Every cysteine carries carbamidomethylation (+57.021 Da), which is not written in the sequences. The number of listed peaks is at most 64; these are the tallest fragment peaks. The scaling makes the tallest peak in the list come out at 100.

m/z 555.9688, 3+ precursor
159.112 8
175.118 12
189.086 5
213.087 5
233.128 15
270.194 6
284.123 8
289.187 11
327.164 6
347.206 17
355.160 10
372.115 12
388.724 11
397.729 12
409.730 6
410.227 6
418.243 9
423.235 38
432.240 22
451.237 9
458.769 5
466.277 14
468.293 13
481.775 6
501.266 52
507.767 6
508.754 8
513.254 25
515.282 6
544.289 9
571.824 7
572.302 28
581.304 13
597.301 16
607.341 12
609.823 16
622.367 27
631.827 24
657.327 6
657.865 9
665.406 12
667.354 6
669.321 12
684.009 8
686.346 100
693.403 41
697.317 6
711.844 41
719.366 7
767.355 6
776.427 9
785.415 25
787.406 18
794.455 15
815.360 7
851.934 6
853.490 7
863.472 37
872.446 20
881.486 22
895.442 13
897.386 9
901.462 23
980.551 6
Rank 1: LRPTPGATSVNAPDAAK (confident)
Modifications: none
Elemental formula: C71H120N22O24
Calculated mass: 1664.8846 Da
Bonds covered: 10 of 16
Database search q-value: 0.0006
Specificity: one end was not made by the enzyme
Matched peaks: y3 289.187 | y5 501.266 | y6 572.302 | y7 686.346 | y8 785.415 | y9 872.446 | b2 270.194 | b4 468.293 | b6 622.367 | b7 693.403 | b7^2+ 347.206 | b8 794.455 | b8^2+ 397.729 | b9 881.486 | b10 980.551 | y7-NH3 669.321 | b3-H2O^2+ 175.118 | b8-H2O^2+ 388.724 | b9-H2O 863.472 | b9-H2O^2+ 432.240 | b10-H2O^2+ 481.775 | a7 665.406 | a9 853.490 | int(TS) 189.086 | int(PD) 213.087 | int(APD) 284.123 | int(TPGA) 327.164 | int(APDA) 355.160

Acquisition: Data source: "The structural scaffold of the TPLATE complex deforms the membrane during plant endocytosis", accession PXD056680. The sample was taken from Arabidopsis thaliana. Proteins were subjected to digestion with trypsin.